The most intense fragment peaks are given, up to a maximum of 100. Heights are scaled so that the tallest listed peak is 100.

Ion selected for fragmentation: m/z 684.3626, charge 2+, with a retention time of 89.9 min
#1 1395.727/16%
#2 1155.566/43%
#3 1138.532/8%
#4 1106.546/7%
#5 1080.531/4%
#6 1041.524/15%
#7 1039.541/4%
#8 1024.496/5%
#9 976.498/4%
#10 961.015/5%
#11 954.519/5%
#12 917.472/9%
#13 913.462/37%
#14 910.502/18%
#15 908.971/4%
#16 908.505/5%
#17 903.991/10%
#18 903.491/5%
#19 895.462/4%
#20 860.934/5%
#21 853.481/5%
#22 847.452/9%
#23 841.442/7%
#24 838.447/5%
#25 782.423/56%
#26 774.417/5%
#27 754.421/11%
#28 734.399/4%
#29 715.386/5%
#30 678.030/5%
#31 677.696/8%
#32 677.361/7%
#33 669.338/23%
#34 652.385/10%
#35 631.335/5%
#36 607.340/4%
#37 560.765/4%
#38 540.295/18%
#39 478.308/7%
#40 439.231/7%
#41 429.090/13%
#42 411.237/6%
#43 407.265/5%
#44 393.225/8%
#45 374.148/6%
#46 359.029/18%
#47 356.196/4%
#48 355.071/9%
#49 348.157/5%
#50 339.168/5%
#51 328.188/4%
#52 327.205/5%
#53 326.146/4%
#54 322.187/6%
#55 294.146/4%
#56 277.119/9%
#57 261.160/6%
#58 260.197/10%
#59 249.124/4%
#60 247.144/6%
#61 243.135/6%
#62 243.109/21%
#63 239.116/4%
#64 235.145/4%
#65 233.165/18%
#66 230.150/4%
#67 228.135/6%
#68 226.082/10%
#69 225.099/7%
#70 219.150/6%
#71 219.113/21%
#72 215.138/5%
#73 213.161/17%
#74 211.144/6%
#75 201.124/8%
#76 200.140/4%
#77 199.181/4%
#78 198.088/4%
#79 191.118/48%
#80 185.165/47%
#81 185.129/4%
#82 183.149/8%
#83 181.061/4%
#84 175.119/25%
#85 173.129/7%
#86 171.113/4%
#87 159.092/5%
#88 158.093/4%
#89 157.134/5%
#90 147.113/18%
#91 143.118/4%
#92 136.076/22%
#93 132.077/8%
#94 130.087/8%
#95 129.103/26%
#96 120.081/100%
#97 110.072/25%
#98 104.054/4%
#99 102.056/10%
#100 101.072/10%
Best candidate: VINQMLEFAFR
Confidence in the match: 0.99
Monoisotopic mass: 1366.7067 Da
Precursor mass error: +2.9 ppm
Explained intensity: 41%
Bonds covered: 9 of 10
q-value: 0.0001
Identified fragments:
175.119,y1
322.187,y2
393.225,y3
540.295,y4
669.338,y5
782.423,y6
913.462,y7
1041.524,y8
1155.566,y9
213.161,b2
327.205,b3
158.093,y1-17
1024.496,y8-17
1138.532,y9-17
185.165,a2
348.157,internal-EFA
356.196,internal-INQ
374.148,internal-NQM
101.072,Q immonium
102.056,E immonium
104.054,M immonium
120.081,F immonium

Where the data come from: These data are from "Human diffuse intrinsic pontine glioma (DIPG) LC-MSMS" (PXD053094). Organism of origin: Homo sapiens. Sample conditions: material: anti-Flag immunoprecipitate from whole-cell lysate; extract: Flag affinity pull-down, SDS-PAGE gel bands. Digestion enzyme: trypsin. Spectra were recorded on Q Exactive HF using HCD fragmentation.